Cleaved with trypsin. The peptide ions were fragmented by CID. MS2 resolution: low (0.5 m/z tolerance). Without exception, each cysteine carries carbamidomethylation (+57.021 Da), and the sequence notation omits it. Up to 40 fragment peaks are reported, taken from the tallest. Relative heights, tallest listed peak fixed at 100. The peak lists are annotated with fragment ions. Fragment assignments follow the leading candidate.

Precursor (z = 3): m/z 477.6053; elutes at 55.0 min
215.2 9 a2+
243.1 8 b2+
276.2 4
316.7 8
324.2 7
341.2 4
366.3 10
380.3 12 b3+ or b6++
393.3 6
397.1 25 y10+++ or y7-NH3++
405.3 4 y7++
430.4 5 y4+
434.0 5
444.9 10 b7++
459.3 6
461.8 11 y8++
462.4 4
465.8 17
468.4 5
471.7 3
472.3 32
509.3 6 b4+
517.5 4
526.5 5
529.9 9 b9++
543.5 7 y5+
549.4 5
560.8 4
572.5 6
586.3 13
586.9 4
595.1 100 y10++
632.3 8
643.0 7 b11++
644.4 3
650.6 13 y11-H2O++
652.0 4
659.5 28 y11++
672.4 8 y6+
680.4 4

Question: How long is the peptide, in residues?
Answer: Residues: 12.

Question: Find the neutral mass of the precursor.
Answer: 1429.794 Da, found by subtracting 1.00728 from the m/z and multiplying the difference by 3.

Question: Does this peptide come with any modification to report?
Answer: No, nothing to report.

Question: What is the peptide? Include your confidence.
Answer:
- IEHELHELGLLK [99%]

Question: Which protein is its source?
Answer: Glutaminyl-peptide cyclotransferase (QPCT, Q16769), residues 274 to 285.

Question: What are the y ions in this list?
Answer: y4, y5, y6, y7, y8, y10 and y11.

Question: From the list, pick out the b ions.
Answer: b2, b4, b7, b9 and b11.

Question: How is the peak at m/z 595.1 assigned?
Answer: The peak at m/z 595.1 is y10++: the last 10 residues (HELHELGLLK), charge 2+.